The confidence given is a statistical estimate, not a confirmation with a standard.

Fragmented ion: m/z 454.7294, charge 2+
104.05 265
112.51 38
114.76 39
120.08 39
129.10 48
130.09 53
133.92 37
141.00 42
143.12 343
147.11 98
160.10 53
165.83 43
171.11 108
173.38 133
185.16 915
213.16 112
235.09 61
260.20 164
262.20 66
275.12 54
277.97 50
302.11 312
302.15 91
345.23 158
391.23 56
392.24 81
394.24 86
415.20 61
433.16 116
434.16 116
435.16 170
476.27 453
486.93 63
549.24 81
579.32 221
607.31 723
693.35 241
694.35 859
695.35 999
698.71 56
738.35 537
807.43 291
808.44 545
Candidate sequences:
#1 GLMMMIGR | 95%
PTMs: none
Molecular formula: C37H69N11O9S3
Monoisotopic mass: 907.4442 Da
Mass error: +0.1 ppm
Matched intensity: 29%
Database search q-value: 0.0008
From protein: Small ribosomal subunit protein uS15 (rpsO, A0A0D8FVU7)
Residues: 51-58
Precursor neutral mass: 907.444 Da
Ion assignments: {"345.23": "y(3)", "476.27": "y(4)", "607.31": "y(5)", "738.35": "y(6)", "171.11": "b(2)", "302.15": "b(3)", "143.12": "a(2)", "104.05": "imm. M"}

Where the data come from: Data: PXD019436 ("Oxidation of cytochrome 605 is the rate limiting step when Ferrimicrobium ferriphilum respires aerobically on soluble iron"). Sampled organism(s): Ferrimicrobium acidiphilum DSM 19497. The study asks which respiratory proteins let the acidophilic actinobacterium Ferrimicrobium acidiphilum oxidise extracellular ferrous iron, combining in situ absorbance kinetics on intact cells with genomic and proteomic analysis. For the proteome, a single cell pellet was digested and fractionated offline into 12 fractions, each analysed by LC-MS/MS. Sample conditions: strain: DSM 19497; material: cells. Protein cleavage by trypsin. The fragmentation method was HCD, and the measurements were made on Orbitrap Fusion.